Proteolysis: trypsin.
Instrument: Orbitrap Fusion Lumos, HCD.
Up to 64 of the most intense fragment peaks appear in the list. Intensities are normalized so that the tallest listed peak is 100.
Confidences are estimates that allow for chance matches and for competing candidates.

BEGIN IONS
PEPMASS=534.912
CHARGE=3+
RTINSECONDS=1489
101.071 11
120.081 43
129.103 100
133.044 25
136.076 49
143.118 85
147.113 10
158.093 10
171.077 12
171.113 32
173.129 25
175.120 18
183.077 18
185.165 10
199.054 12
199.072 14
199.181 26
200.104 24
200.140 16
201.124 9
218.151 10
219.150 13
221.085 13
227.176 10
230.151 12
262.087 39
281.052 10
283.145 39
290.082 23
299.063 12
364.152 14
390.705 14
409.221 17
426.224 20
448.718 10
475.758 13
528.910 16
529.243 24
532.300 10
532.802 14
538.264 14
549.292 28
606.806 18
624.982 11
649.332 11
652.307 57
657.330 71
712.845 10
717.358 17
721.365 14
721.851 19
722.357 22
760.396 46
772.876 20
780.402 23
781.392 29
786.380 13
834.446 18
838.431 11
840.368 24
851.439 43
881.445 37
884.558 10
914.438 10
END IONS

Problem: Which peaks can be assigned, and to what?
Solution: F immonium at 120.081 | a(1) at 133.044 | y(1)-NH3 at 158.093 | y(1) at 175.120 | a(2) at 262.087 | b(2) at 290.082 | internal-TDF at 364.152 | y(6) 2+ at 390.705 | y(3) at 409.221 | y(7) 2+ at 426.224 | y(8) 2+ at 475.758 | parent-H2O 3+ at 528.910 | parent-NH3 3+ at 529.243 | y(4) at 538.264 | y(9) 2+ at 549.292 | y(10) 2+ at 606.806 | y(5) at 652.307 | y(11) 2+ at 657.330 | y(12)-H2O 2+ at 712.845 | y(12) 2+ at 721.851 | y(12) 2+ M+1 at 722.357 | y(6) at 780.402 | y(7) at 851.439

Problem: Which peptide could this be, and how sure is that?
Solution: C(cam)ETDFVAKNESFR
ID confidence: very strong, 99%
Could also be: none

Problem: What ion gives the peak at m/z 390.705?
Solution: The ion at m/z 390.705 is y(6) 2+, corresponding to the last 6 residues (KNESFR), charge 2+.

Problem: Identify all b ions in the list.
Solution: b2.